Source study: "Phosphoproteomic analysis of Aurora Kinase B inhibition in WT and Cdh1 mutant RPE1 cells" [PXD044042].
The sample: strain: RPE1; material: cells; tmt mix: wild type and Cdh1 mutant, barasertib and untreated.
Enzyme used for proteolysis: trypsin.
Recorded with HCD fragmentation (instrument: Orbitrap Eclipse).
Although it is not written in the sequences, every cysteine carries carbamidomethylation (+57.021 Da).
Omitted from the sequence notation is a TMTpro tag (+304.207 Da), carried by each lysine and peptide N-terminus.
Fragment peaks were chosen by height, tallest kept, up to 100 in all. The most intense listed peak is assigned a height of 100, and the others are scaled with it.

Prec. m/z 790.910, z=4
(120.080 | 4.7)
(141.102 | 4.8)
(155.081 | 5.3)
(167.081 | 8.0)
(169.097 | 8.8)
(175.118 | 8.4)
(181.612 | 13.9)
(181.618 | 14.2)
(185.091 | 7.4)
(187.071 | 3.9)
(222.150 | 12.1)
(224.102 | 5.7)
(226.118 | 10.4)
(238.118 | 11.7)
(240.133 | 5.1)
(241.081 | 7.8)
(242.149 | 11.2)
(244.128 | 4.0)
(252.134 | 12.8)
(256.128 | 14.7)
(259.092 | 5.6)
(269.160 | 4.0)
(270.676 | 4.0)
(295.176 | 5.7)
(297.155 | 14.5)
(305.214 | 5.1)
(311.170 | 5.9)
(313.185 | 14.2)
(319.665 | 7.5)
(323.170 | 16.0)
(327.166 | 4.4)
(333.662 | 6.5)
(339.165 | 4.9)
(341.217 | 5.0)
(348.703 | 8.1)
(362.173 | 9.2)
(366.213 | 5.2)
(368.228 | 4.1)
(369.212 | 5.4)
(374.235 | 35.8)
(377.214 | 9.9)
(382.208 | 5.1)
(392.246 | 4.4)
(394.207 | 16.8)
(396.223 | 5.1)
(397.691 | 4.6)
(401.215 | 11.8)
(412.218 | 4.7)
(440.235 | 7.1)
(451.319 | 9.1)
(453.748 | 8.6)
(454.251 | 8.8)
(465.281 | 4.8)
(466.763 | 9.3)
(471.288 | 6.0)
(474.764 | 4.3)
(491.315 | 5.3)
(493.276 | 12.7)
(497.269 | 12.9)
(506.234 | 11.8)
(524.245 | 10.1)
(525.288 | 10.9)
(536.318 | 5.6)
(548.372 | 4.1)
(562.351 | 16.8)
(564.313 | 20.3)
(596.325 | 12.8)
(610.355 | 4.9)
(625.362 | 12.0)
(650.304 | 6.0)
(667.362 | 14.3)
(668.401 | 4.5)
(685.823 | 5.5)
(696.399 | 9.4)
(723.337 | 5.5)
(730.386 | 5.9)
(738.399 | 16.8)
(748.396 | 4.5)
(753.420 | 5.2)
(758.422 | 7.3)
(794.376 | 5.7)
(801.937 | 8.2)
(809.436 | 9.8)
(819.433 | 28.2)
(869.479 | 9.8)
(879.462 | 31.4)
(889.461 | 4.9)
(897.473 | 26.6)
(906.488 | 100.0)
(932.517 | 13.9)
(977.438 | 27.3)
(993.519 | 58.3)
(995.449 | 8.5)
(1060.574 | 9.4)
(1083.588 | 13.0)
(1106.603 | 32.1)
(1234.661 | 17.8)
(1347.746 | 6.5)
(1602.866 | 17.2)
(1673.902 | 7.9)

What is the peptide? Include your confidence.
S(+79.97)PPGAGGSPPGAAVAPSALQLSPAAAAAAAHR, very strong

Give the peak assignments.
141.102	internal-AP-CO
155.081	internal-PG
167.081	internal-SP-H2O
169.097	internal-AP
175.118	y1
185.091	internal-SP
226.118	internal-PGA
238.118	internal-APS-H2O
240.133	internal-PAA
242.149	internal-LQ
252.134	internal-PPG
256.128	internal-APS
297.155	internal-PGAA
305.214	whole tag
311.170	internal-PAAA
313.185	internal-ALQ
323.170	internal-PPGA
327.166	internal-APSA
339.165	internal-GSPP
369.212	internal-PSAL
382.208	internal-PAAAA
394.207	internal-PPGAA
396.223	internal-PGAAV
453.748	y10++
454.251	y4
471.288	b2-H3PO4
493.276	internal-PPGAAV
497.269	internal-PSALQ
525.288	y5
596.325	y6
610.355	internal-PSALQL
625.362	b4-H3PO4
667.362	y7
696.399	b5-H3PO4
723.337	b4
738.399	y8
794.376	b5
801.937	y17++
809.436	y9
889.461	y10-NH3
897.473	b8-H3PO4
906.488	y10
977.438	b8-H2O
993.519	y11
995.449	b8
1083.588	y24++
1106.603	y12
1234.661	y13
1347.746	y14
1602.866	y17
1673.902	y18

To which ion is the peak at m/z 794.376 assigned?
m/z 794.376 is due to b5, that is, the first 5 residues (SPPGA), charge 1+.

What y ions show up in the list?
y1, y4, y5, y6, y7, y8, y9, y10, y11, y12, y13, y14, y17, y18 and y24.

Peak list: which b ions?
b4, b5 and b8.